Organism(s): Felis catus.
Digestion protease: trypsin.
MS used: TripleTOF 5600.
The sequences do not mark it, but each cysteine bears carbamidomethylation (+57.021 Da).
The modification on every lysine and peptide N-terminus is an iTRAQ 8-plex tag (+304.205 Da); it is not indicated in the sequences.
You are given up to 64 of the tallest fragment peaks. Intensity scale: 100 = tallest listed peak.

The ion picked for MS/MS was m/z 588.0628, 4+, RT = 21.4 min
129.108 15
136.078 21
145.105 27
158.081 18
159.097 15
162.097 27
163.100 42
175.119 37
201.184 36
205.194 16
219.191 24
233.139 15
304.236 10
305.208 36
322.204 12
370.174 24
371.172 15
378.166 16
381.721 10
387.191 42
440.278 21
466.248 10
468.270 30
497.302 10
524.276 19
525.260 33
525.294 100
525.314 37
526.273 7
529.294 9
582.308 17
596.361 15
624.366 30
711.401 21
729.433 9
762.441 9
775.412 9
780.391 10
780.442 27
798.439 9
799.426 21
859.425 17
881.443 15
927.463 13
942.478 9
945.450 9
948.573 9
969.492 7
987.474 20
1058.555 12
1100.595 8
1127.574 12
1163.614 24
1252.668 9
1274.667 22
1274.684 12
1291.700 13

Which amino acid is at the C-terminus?
Arginine, written R.

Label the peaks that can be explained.
175.119 y1, 387.191 y3, 1163.614 y7, 582.308 y7²⁺, 1291.700 y8, 468.270 b1, 525.294 b2, 624.366 b3, 711.401 b4, 798.439 b5, 945.450 b6, 1058.555 b7, 370.174 y3-NH3, 1274.667 y8-NH3, 927.463 b6-H2O, 440.278 a1, 497.302 a2, 596.361 a3, 136.078 Imm-Y

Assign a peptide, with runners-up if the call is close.
YGVSSM[+15.9949]IQSQEKPDR
Match confidence: secure, 99%

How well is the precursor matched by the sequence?
Expected m/z 588.0637; deviation -1.5 ppm.